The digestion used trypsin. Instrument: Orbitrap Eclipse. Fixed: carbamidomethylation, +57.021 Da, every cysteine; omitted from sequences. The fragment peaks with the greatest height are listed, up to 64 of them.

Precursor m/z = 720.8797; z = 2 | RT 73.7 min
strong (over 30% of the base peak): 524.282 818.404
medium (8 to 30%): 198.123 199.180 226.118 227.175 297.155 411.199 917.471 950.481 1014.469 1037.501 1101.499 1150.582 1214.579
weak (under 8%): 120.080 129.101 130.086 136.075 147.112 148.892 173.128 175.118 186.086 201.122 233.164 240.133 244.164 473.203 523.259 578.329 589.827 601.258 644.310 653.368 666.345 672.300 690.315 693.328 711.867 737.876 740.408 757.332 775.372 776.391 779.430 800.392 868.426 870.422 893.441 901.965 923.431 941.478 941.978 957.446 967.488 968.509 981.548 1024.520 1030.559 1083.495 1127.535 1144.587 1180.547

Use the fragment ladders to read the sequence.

Given a precursor m/z of 720.8797 and a charge of 2+, the neutral mass equals 1439.745 Da.

y ions, from the C-terminus, starting at water plus a proton (19.018):
y1 175.118: +156.100 = R
y ion 523.259: +348.141 = a gap, not read here
y ion 757.332: +234.073 = a mass that would fit M(+15.99) + S
y ion 870.422: +113.090 = L/I
y ion 957.446: +87.024 = S
y ion 1014.469: +57.023 = G
y ion 1101.499: +87.030 = S
y ion 1214.579: +113.080 = L/I
The gap from the last y ion to the whole peptide (MH+) is 226.17, which corresponds to possibly L/I + L/I

Combined: [gap 226.17]LSGSL[gap 234.073][gap 348.141]R. These steps give only the mass of each gap. L = Leu or Ile.

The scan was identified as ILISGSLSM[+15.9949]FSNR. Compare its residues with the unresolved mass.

Gap 226.17 -> IL (226.168)
Gap 234.073 -> SM[+15.9949] (234.067)
Gap 348.141 -> FSN (348.143)
Its calculated mass is 1439.744 Da, and the precursor gives 1439.745.

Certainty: 0.99
Peak labels:
mz,ion
120.080,imm(F)
175.118,y1
199.180,a2
227.175,b2
523.259,y4
693.328,y6-CH4SO
711.867,p-H2O²⁺
757.332,y6
870.422,y7
893.441,y8-CH4SO
957.446,y8
1014.469,y9
1037.501,y10-CH4SO
1083.495,y10-H2O
1101.499,y10
1150.582,y11-CH4SO
1214.579,y11